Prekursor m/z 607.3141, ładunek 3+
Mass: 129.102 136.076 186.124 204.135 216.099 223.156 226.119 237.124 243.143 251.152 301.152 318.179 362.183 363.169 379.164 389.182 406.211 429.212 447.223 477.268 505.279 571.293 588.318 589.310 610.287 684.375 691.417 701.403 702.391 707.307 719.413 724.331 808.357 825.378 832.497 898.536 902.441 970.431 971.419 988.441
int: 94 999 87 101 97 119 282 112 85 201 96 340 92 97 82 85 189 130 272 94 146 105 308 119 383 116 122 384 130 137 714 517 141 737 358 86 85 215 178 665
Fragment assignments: y2 204.14, y3 318.18, y4 447.22, y5 610.29, y6 724.33, y7 825.38, y8 988.44, b3 406.21, b4 505.28, b6 719.41, b7 832.50, y1-H2O 129.10, y2-H2O 186.12, y3-NH3 301.15, y4-H2O 429.21, y6-NH3 707.31, y7-NH3 808.36, y8-H2O 970.43, y8-NH3 971.42, b2-NH3 226.12, b3-NH3 389.18, b5-H2O 588.32, b6-H2O 701.40, b6-NH3 702.39, a6 691.42, TN internal 216.10, YTN internal 379.16, Imm-Y 136.08
Match: GK(cam)YVTLIYTNYENGK (55%); (cam)-GKYVTLIYTNYENGK (15%)
Neutral mass: 1818.920 Da

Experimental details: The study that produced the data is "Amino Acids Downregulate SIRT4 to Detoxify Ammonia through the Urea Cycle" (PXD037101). Organism: Mus musculus. Conditions of this sample: material: liver; extract: carbamyl-lysine peptide immunoenrichment. The sample was digested using trypsin. The measurements used Orbitrap Fusion Lumos as the mass spectrometer and HCD for fragmentation.